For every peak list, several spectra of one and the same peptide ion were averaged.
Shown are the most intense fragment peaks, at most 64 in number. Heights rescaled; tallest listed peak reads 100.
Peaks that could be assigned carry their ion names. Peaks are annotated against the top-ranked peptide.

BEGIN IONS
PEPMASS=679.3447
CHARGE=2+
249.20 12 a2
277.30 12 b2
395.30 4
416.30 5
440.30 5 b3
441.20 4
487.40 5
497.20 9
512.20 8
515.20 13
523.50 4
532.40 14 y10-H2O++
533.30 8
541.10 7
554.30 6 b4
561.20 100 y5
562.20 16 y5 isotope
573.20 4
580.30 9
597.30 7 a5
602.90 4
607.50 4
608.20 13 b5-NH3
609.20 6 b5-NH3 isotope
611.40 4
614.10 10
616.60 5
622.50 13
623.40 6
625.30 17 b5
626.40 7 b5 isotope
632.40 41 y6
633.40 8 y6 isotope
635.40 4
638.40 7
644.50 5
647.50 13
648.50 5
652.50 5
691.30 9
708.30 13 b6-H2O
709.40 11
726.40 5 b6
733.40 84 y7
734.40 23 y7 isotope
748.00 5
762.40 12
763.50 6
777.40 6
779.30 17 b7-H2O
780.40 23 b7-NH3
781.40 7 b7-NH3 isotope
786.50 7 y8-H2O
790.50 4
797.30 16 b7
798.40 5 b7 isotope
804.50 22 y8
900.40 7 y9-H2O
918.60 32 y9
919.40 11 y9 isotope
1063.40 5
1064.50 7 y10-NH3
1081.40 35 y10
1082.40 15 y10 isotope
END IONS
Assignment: IYYNATAPLM[Oxidation]GK
Confidence in the match: confident, 99%
Alternative assignments: nothing close
PTMs: oxidation on M10; Molecular formula: C62H96N14O18S; Theoretical neutral mass: 1356.6748 Da; Intensity explained: 73%; Bonds covered: 6 of 11; Source protein: Apolipoprotein N-acyltransferase (lnt, P23930); Protein positions: 248-259; Taxon: Escherichia coli

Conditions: Species: Escherichia coli. Acquired with CID fragmentation. Low-resolution MS/MS; allow 0.5 m/z on fragment masses.